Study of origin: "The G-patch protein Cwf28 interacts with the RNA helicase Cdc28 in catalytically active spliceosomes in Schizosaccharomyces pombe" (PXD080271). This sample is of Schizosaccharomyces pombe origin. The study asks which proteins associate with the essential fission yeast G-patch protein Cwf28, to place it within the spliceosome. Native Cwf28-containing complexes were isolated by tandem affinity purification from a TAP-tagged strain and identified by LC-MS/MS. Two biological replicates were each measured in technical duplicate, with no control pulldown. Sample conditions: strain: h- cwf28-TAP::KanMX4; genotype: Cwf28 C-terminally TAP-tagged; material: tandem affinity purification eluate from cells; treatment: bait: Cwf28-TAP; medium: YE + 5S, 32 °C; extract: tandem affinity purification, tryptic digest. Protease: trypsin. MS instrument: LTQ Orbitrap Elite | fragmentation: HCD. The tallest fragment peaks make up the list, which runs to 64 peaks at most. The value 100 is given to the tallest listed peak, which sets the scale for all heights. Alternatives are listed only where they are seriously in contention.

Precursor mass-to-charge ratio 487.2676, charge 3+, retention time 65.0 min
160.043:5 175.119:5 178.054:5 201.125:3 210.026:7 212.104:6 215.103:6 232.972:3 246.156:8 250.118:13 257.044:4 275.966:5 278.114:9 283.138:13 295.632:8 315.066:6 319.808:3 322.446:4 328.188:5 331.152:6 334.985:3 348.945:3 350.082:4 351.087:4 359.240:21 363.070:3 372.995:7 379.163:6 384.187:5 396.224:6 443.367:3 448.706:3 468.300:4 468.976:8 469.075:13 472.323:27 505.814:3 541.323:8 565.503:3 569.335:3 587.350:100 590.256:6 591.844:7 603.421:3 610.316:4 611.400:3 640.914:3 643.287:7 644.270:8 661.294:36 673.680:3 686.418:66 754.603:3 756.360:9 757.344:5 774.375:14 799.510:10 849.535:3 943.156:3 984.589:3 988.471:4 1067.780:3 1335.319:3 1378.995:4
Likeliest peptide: NYTPNALVDLIAR [0.99]
Mods: none; Calculated monoisotopic mass: 1458.7831 Da; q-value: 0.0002; Protein's organism: Schizosaccharomyces pombe; Neutral mass: 1458.781 Da; Order not shown by the fragments: N1-Y2
Interpreted peaks: y(1) = 175.119 | int(PN) = 212.104 | int(VD) = 215.103 | y(2) = 246.156 | a(2) = 250.118 | b(2) = 278.114 | int(PNA) = 283.138 | int(LVD) = 328.188 | y(3) = 359.240 | b(3) = 379.163 | int(TPNA) = 384.187 | int(PNAL) = 396.224 | y(4) = 472.323 | y(10)^2+ = 541.323 | y(5)-H2O = 569.335 | y(5) = 587.350 | b(5) = 590.256 | y(11)^2+ = 591.844 | int(PNALVD) = 610.316 | b(6)-H2O = 643.287 | b(6)-NH3 = 644.270 | b(6) = 661.294 | y(6) = 686.418 | b(7)-H2O = 756.360 | b(7)-NH3 = 757.344 | b(7) = 774.375 | y(7) = 799.510 | y(9) = 984.589 | b(9) = 988.471